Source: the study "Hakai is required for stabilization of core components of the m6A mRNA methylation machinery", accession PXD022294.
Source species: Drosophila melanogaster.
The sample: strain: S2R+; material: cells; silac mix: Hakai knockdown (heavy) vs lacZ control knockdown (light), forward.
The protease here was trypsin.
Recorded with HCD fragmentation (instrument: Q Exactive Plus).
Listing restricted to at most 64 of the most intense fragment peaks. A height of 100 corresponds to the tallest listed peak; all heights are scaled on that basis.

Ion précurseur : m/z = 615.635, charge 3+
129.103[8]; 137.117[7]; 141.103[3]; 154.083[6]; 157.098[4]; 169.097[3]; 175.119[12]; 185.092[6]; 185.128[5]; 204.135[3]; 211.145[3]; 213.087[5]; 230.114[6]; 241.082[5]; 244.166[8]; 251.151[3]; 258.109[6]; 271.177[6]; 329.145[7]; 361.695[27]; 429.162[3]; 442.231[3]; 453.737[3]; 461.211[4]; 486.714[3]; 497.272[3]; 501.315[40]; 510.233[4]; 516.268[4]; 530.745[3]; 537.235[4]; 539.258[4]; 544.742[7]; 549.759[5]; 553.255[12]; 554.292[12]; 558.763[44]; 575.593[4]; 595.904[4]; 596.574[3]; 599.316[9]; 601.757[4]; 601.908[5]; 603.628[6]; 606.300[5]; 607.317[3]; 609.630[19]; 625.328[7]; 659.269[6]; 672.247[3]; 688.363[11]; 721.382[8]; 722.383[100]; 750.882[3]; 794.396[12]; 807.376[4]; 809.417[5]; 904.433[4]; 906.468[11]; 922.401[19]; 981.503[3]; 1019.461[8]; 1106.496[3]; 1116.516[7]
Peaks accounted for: [(185.128, "y1"), (157.098, "y2^2"), (497.272, "y4"), (554.292, "y5"), (625.328, "y6"), (722.383, "y7"), (361.695, "y7^2"), (809.417, "y8"), (906.468, "y9"), (453.737, "y9^2"), (750.882, "y14^2"), (794.396, "y15^2"), (258.109, "b2"), (607.317, "y6-H2O"), (241.082, "b2-NH3"), (672.247, "b6-NH3"), (807.376, "b7-H2O"), (922.401, "b8-NH3"), (461.211, "b8-H2O^2"), (1019.461, "b9-NH3"), (510.233, "b9-NH3^2"), (553.255, "b10-H2O^2"), (230.114, "a2"), (609.630, "prec-H2O^3"), (141.103, "PA-CO internal"), (169.097, "PA internal"), (185.092, "PS internal")]
Leading candidate: QESSQEK[Label:13C(6)15N(2)]NPSPAGSPQR[Label:13C(6)15N(4)] (prob. 0.99)
PTMs: a heavy SILAC label on K7 and a heavy SILAC label on R17 | Formula: C61[13C]12H119N19[15N]6O30 | Cleavages seen: 10 of 16 | From protein: Proline dehydrogenase 1, mitochondrial (slgA, Q04499) | Location: 95-111 | Taxon: Drosophila melanogaster | Neutral mass: 1843.883 Da